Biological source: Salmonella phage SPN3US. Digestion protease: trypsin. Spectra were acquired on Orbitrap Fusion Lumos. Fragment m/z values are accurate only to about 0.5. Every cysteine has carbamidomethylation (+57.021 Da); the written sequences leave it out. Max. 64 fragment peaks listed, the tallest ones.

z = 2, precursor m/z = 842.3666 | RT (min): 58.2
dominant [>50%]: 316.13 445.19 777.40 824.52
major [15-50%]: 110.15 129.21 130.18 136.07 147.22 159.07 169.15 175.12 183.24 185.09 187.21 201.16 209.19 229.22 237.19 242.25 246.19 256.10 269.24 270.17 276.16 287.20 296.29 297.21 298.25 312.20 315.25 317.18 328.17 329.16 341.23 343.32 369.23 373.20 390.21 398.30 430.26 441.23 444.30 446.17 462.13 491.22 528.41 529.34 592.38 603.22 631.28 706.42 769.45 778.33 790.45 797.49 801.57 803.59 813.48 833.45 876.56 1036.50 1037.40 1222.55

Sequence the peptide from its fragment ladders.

The precursor has m/z 842.3666 and charge 2+, which gives a neutral mass of 1682.719 Da.

y fragments, read from the C-terminus, starting with one water and one proton (19.018):
y1 147.22: +128.20 = K/Q
y2 276.16: +128.94 = E
y3 390.21: +114.05 = N
y4 491.22: +101.01 = T
y5 592.38: +101.16 = T
y6 706.42: +114.04 = N
y7 777.40: +70.98 = A
y8 876.56: +99.16 = V
y9 1036.50: +159.94 = C(+57.02)
y10 1222.55: +186.05 = W
Difference between MH+ and the last y ion: 461.18 = an unread stretch

Here is the b series, read from the N-terminus and starting from a proton (1.007):
b2 315.25: +314.24 = possibly K/Q + W
b3 462.13: +146.88 = tentatively F, or M(+15.99)

That gives (314.24 Da)(146.88 Da)WCVANTTNE(K/Q); these steps do not settle the rest.

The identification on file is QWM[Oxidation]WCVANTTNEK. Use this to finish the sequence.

QW accounts for the 314.24 gap (calc. 314.138).
M[Oxidation] accounts for the 146.88 gap (calc. 147.035).
Whole peptide: calculated 1682.718 Da, measured 1682.719.

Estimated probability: 99%
What each peak is: 445.19: b3-NH3 | 777.40: y7 | 129.21: y1-H2O | 706.42: y6 | 876.56: y8 | 147.22: y1 | 833.45: p-H2O++ | 315.25: b2 | 297.21: b2-H2O | 287.20: a2 | 491.22: y4 | 592.38: y5 | 390.21: y3 | 1036.50: y9 | 159.07: Imm-W | 778.33: y7 isotope | 373.20: y3-NH3 | 276.16: y2 | 444.30: b3-H2O | 631.28: b4-NH3 | 1037.40: y9 isotope | 790.45: b5-H2O | 462.13: b3 | 1222.55: y10 | 446.17: b3-NH3 isotope